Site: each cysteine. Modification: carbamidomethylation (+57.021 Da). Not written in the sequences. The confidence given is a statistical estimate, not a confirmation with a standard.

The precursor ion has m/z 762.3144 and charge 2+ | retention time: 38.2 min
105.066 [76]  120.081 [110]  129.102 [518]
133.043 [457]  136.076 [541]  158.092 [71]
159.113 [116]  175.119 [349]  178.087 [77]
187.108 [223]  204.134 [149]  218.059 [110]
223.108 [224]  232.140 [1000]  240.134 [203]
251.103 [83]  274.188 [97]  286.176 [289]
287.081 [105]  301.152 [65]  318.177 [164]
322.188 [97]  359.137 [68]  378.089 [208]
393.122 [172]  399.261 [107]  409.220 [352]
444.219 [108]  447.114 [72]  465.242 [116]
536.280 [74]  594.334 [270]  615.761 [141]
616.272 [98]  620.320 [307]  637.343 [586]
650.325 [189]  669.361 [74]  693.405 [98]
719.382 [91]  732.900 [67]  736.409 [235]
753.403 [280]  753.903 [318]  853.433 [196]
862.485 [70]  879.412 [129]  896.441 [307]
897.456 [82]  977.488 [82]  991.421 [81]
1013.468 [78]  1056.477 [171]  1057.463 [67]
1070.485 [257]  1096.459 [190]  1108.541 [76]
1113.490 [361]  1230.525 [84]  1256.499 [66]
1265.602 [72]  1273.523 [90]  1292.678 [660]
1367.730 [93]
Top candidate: YSCGCCVGK[+43.0058]SFR, probability 90%
Matched intensity: 42%
Backbone bonds with an ion: 9 of 11
Taxon: Dreissena polymorpha
Order not shown by the fragments: Y1-S2, G8-K9
Ion assignments: 637.343 is y5+; 136.076 is Imm-Y; 133.043 is Imm-C(cam); 1113.490 is y9+; 409.220 is y3+; 175.119 is y1+; 620.320 is y5-NH3+; 896.441 is y7+; 736.409 is y6+; 223.108 is a2+; 378.089 is int CGC; 1096.459 is y9-NH3+; 393.122 is b3-H2O+; 1056.477 is y8+; 879.412 is y7-NH3+; 120.081 is Imm-F; 322.188 is y2+; 719.382 is y6-NH3+; 1273.523 is y10+; 251.103 is b2+; 158.092 is y1-NH3+; 1256.499 is y10-NH3+

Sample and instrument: The sample comes from Dreissena polymorpha. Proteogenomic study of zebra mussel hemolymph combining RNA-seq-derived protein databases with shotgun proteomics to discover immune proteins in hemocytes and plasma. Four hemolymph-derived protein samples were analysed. The protease here was trypsin. Acquisition instrument: Q Exactive.